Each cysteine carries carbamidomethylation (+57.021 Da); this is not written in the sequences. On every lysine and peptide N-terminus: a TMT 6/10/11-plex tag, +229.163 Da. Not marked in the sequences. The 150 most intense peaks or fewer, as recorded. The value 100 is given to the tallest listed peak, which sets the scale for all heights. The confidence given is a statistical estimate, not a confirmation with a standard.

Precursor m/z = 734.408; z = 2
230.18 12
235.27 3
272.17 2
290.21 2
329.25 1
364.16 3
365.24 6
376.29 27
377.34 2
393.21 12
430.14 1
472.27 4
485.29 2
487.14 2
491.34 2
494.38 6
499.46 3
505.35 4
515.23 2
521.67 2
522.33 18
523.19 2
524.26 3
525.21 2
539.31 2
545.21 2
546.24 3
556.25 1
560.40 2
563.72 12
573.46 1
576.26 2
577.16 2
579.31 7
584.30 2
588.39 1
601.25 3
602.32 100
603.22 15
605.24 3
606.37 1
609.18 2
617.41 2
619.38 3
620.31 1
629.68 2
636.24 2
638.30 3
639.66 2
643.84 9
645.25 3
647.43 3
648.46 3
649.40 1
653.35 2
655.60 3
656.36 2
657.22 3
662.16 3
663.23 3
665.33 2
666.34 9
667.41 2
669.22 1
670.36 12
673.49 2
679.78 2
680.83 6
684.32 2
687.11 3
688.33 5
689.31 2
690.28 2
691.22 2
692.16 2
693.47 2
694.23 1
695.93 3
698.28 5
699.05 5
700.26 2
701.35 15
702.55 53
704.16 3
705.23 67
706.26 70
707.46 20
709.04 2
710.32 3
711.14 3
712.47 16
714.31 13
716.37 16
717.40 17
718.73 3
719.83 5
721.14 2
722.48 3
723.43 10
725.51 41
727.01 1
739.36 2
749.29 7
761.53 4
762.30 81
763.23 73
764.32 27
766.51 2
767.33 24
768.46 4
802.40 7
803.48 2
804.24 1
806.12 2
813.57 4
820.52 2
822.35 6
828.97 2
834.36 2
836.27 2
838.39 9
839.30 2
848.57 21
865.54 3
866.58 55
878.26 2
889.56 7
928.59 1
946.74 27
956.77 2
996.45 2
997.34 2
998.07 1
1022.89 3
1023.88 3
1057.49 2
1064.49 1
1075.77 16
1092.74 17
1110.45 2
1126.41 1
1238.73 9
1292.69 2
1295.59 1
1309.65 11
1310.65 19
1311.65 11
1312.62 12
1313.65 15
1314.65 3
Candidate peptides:
1) YEGSTVPEK (99%)
Modified residues: only the fixed ones | Formula: C60[13C]8H108N12[15N]2O21 | Calculated mass: 1466.8023 Da | Intensity explained: 35% | Backbone bonds with an ion: 8 of 8 | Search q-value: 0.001
Annotated peaks: 365.24 (a1) | 376.29 (y1) | 377.34 (y1 M+1) | 393.21 (b1) | 494.38 (a2) | 505.35 (y2) | 522.33 (b2) | 523.19 (b2 M+1) | 579.31 (b3) | 602.32 (y3) | 603.22 (y3 M+1) | 648.46 (b4-18) | 649.40 (b4-18 M+1) | 666.34 (b4) | 667.41 (b4 M+1) | 701.35 (y4) | 725.51 (p-18(2+)) | 767.33 (b5) | 768.46 (b5 M+1) | 802.40 (y5) | 803.48 (y5 M+1) | 848.57 (b6-18) | 866.58 (b6) | 889.56 (y6) | 946.74 (y7) | 1075.77 (y8) | 1092.74 (b8)

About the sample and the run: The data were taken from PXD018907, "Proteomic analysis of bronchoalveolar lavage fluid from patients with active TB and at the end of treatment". The sample originates from Homo sapiens. Recorded for this sample: material: bronchoalveolar lavage fluid supernatant; mixed groups: active TB pretreatment and end of treatment in one TMT set; extract: albumin and IgG depleted, C18 StageTip fractionated peptides; fraction: fraction 2. Protein cleavage by trypsin. The measurements used Orbitrap Fusion Lumos as the mass spectrometer and CID for fragmentation. MS2 resolution: low (0.5 m/z tolerance).